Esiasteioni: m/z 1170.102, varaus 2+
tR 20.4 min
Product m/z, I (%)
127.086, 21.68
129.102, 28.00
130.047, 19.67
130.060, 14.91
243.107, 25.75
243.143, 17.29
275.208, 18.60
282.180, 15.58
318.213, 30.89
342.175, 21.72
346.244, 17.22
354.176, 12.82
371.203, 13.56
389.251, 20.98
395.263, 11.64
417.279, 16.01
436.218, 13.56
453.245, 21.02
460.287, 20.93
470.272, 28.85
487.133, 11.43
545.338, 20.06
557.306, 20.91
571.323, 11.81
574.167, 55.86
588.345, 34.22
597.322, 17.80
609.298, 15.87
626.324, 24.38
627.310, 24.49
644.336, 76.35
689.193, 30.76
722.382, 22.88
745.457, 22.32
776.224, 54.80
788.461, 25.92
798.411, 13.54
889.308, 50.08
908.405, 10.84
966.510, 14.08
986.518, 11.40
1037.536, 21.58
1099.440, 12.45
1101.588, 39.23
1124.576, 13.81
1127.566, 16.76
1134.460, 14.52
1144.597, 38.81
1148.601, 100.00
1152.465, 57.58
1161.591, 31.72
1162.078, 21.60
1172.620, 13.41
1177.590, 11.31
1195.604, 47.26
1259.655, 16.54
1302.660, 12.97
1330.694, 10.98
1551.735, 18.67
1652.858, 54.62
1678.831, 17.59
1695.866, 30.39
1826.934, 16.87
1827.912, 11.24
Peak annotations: 318.213 y2 +K(+43.01)K, 389.251 y3 +A, 460.287 y4 +A, 588.345 y6 +GA, 788.461 y8 +SI, 1144.597 y12, 1302.660 y14 +SA, 1695.866 y19, 243.143 b2 +KN, 371.203 b3 +Q, 470.272 b4 +V, 557.306 b5 +S, 644.336 b6 +S, 798.411 b8 +PG, 1037.536 b11 +PAA, 1124.576 b12 +S, 1195.604 b13 +A, 1551.735 b17, 129.102 y1-H2O, 571.323 y6-NH3, 1127.566 y12-NH3, 1678.831 y19-NH3, 354.176 b3-NH3, 453.245 b4-NH3, 626.324 b6-H2O, 627.310 b6-NH3, 1177.590 b13-H2O, 1161.591 prec-NH3++, 243.107 internal NQ, 342.175 internal NQV
Top candidate: KNQVSSPGPAASAPSGDSIGAAAK(+43.01)K 90%
Mods: carbamylation on K24
Chemical formula: C97H163N31O36
Monoisotopic mass: 2338.1877 Da
Matched intensity: 46%
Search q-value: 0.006
From protein: Peridinin-chlorophyll a-binding protein (PCP, A0A2U8YM09)
Protein positions: 201-225
Order taken from the database: K1-N2, P7-G8, P9-A11, P14-D17, S18-I19, G20-A21, K24-K25

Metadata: The sample analysed here came from Prorocentrum donghaiense. The sample: material: cells (field phytoplankton); setting: coastal sea, dinoflagellate bloom area; extract: tryptic peptides, high-pH reversed-phase fraction. The digesting enzyme was trypsin. Mass spectrometer: Q Exactive HF. Fragmentation method: HCD.